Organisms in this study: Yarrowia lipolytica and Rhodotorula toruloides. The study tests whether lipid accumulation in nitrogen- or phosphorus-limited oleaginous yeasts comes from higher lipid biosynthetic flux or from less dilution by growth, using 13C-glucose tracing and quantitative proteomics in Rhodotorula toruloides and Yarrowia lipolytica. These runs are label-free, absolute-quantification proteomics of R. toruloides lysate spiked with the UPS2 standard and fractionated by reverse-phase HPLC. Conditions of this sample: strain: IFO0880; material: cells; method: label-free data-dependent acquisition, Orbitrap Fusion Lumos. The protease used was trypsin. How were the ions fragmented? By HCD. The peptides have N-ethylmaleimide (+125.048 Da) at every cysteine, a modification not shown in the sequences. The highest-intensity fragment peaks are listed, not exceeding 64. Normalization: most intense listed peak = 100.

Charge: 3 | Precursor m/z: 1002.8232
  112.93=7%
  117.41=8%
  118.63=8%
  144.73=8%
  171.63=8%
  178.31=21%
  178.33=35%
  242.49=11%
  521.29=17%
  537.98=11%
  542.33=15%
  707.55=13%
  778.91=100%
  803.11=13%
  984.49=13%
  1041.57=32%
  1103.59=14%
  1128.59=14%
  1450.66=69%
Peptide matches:
#1 SGTSSSFARPGASDAAPPAYSPPAFSPGLAGK, about even
Observed mass: 3005.448 Da
Fragment ions: 542.33 -> y6, 1041.57 -> y11, 521.29 -> y11++, 1128.59 -> y12, 778.91 -> y16++, 1450.66 -> b16